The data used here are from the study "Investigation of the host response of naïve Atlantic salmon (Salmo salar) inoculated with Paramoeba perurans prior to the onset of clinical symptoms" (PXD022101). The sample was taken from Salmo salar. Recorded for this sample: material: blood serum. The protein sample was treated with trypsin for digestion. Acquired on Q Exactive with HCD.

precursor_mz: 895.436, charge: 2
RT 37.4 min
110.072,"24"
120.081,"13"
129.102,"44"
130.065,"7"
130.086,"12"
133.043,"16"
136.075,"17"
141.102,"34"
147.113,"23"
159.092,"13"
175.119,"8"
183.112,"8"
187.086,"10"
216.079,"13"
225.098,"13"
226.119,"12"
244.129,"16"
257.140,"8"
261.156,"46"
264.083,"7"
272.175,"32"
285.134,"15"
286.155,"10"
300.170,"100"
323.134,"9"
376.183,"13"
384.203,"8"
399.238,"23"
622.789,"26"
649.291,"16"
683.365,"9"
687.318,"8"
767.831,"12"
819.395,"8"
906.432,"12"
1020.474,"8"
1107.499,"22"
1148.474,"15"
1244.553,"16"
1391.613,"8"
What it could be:
1) IWVFHSNSGLC[Carbamidomethyl]LDNK 0.99
Modifications: carbamidomethylation on C11
Elemental formula: C80H120N22O23S
Share of listed intensity explained: 79%
Cleavages seen: 11 of 14
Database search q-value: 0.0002
Precursor neutral mass: 1788.857 Da
Fragment assignments: {"y1": 147.11, "y2": 261.16, "y3": 376.18, "y5": 649.29, "y7": 819.40, "y8": 906.43, "y9": 1020.47, "y10": 1107.50, "y11": 1244.55, "y11^2+": 622.79, "y12": 1391.61, "b2": 300.17, "b3": 399.24, "b5": 683.37, "y1-18": 129.10, "y1-17": 130.09, "y2-17": 244.13, "y12-18^2+": 687.32, "a2": 272.18, "int(HS)": 225.10, "int(FH-28)": 257.14, "int(FH)": 285.13, "int(WV)": 286.16, "int(VFH)": 384.20, "Imm-H": 110.07, "Imm-F": 120.08, "Imm-C(cam)": 133.04, "Imm-W": 159.09}